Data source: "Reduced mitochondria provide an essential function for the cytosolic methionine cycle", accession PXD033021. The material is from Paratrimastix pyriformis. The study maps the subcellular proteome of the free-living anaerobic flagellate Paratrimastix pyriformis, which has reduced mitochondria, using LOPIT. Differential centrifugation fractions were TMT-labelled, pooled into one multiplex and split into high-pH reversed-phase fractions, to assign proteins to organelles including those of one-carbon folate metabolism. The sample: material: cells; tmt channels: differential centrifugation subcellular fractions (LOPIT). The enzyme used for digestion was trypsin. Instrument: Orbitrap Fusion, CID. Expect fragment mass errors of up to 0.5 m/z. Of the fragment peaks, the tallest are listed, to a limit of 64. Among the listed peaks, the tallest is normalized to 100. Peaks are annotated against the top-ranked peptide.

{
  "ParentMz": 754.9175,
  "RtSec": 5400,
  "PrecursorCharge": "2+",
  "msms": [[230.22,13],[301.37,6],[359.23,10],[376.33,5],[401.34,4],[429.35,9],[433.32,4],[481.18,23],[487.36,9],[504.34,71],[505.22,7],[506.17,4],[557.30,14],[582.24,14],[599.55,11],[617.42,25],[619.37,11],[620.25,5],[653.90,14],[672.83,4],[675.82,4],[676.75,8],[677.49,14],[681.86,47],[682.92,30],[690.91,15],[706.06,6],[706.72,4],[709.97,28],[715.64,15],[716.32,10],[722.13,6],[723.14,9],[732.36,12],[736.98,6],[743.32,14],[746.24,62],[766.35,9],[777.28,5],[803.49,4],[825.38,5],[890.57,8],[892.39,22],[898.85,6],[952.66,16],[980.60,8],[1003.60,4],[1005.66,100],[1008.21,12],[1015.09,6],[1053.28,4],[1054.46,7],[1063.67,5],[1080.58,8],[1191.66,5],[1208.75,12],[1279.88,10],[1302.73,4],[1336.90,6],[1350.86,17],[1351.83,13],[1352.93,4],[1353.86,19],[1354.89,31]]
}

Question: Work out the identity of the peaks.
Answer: 504.34 is y2, 619.37 is y3, 766.35 is y4, 952.66 is y5, 1080.58 is y6, 1208.75 is y7, 301.37 is b1, 429.35 is b2, 557.30 is b3, 743.32 is b4, 890.57 is b5, 1005.66 is b6, 681.86 is b7^2, 487.36 is y2-NH3, 1063.67 is y6-NH3, 1191.66 is y7-NH3, 401.34 is a2, 746.24 is precursor-H2O^2, 505.22 is y2 iso1, 620.25 is y3 iso1

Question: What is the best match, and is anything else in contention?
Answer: (+229.16)-AQQWFDK(+229.16)Q [confident]

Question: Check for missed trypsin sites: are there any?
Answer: Missed cleavages: 1; C-terminal to K7.

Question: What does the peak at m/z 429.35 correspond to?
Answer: m/z 429.35 is due to b2, that is, the first 2 residues (AQ), charge 1+.

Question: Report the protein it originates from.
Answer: 60S ribosomal protein L13a (PAPYR_5686, A0ABQ8UI61), residues 180 to 187.

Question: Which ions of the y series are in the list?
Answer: y2, y3, y4, y5, y6 and y7.